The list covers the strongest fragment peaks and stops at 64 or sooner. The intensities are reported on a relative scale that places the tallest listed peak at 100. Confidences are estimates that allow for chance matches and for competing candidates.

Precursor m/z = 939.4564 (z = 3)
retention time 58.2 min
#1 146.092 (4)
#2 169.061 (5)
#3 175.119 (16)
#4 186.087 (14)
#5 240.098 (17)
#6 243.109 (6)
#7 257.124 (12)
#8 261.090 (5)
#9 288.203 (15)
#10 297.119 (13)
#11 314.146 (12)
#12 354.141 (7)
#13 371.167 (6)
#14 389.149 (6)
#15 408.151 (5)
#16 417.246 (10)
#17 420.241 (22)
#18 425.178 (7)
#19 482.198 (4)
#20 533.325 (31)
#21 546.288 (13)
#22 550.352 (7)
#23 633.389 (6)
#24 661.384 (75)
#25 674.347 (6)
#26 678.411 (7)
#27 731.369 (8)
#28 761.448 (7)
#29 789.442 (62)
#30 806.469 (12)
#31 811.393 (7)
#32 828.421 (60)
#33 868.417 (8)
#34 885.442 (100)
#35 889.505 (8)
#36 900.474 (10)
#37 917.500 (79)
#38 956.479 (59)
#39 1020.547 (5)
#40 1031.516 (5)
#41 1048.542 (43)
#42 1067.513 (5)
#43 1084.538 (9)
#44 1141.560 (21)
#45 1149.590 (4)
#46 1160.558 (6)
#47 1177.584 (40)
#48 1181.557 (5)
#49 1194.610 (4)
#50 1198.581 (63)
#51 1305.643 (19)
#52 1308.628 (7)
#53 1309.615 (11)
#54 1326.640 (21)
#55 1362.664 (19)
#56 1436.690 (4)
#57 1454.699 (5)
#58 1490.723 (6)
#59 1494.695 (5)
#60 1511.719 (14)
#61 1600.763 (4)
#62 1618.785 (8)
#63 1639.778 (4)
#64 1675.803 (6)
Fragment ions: 175.119: y1+ +R; 288.203: y2+ +L; 417.246: y3+ +E; 546.288: y4+ +E; 674.347: y5+ +Q; 731.369: y6+ +G; 828.421: y7+ +P; 885.442: y8+ +G; 956.479: y9+ +A; 1084.538: y10+ +Q; 1141.560: y11+ +G; 1198.581: y12+ +G; 1326.640: y13+ +Q; 1454.699: y14+ +Q; 1511.719: y15+ +G; 1639.778: y16+ +Q; 420.241: b1+ +[TMTpro]-D; 533.325: b2+ +L; 661.384: b3+ +Q; 789.442: b4+ +Q; 917.500: b5+ +Q; 1048.542: b6+ +M; 1177.584: b7+ +E; 1305.643: b8+ +Q; 1362.664: b9+ +G; 1490.723: b10+ +Q; 1618.785: b11+ +Q; 1675.803: b12+ +G; 811.393: y7-NH3+; 868.417: y8-NH3+; 1067.513: y10-NH3+; 1181.557: y12-NH3+; 1308.628: y13-H2O+; 1309.615: y13-NH3+; 1436.690: y14-H2O+; 1494.695: y15-NH3+; 900.474: b5-NH3+; 1031.516: b6-NH3+; 1160.558: b7-NH3+; 1600.763: b11-H2O+; 633.389: a3+; 761.448: a4+; 889.505: a5+; 1020.547: a6+; 1149.590: a7+; 186.087: internal QG; 243.109: internal QGG; 257.124: internal QQ; 261.090: internal ME; 314.146: internal QGQ; 371.167: internal GQQG; 389.149: internal QME
Proposed sequence: [TMTpro]-DLQQQMEQGQQGGQAGPGQEELR
Match confidence: near certain, 99%
Molecular formula: C108[13C]7H187N35[15N]2O43S
Error: -0.2 ppm
Matched intensity: 91%
Bond coverage: 22 of 22
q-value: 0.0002
Observed mass: 2815.347 Da

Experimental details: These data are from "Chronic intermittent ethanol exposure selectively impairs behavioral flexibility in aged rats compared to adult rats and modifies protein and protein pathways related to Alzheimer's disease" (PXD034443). Biological source: Rattus norvegicus. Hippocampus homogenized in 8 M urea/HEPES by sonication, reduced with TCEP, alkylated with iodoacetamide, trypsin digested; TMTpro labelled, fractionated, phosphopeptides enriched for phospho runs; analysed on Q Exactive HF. Experimental condition: material: hippocampus; time: young adult (8 weeks old at start); tmt mix: ethanol gavage and water gavage rats; fraction: 9. Proteolytic enzyme: trypsin. Measured on Q Exactive HF.